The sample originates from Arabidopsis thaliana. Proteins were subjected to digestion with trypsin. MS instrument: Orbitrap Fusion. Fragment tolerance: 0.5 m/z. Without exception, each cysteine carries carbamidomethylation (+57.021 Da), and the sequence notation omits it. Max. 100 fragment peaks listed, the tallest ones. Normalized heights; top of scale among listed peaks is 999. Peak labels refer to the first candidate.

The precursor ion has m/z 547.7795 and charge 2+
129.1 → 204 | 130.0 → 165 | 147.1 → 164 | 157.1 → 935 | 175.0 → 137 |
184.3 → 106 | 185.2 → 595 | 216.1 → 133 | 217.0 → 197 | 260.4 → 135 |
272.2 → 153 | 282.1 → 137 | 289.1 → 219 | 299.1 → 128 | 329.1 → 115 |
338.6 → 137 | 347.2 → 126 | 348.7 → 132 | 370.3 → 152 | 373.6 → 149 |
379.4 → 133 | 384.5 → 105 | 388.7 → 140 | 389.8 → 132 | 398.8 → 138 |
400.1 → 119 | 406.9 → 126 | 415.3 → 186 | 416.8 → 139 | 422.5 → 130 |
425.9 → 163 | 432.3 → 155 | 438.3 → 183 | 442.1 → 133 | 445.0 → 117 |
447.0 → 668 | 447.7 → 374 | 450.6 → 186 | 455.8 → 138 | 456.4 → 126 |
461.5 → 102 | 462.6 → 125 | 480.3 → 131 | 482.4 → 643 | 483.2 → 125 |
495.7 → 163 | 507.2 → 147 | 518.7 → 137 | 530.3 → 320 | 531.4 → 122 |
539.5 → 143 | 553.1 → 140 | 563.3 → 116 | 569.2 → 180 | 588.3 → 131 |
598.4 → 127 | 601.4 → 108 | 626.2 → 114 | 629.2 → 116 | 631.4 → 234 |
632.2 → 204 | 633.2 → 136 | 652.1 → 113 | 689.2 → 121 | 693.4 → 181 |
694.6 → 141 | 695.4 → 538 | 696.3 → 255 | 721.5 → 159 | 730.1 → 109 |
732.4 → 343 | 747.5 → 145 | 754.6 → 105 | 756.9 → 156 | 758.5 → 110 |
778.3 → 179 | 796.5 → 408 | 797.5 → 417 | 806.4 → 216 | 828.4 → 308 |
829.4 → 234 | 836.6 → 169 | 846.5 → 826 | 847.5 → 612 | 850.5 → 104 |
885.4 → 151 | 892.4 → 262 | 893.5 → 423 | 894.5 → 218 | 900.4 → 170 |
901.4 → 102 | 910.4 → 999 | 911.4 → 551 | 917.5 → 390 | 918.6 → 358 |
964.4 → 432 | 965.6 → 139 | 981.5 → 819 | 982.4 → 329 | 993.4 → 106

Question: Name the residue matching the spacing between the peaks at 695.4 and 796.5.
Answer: Delta = 101.1; match: threonine (T) (residue mass 101.0).

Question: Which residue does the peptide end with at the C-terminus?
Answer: K = lysine.

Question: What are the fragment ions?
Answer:
y1-H2O+	129.1
y1+	147.1
a2+	157.1
b2+	185.2
b3-NH3+	282.1
b3+	299.1
y3+	347.2
y7++	398.8
y8++	455.8
y6+	695.4
y6+ 13C	696.3
y7+	796.5
y8+	910.4
y8+ 13C	911.4
y9+	981.5
y9+ 13C	982.4

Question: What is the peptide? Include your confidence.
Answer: LANTM(+15.99)SNSLK (prob. 99%)

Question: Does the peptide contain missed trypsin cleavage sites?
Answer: Zero missed sites.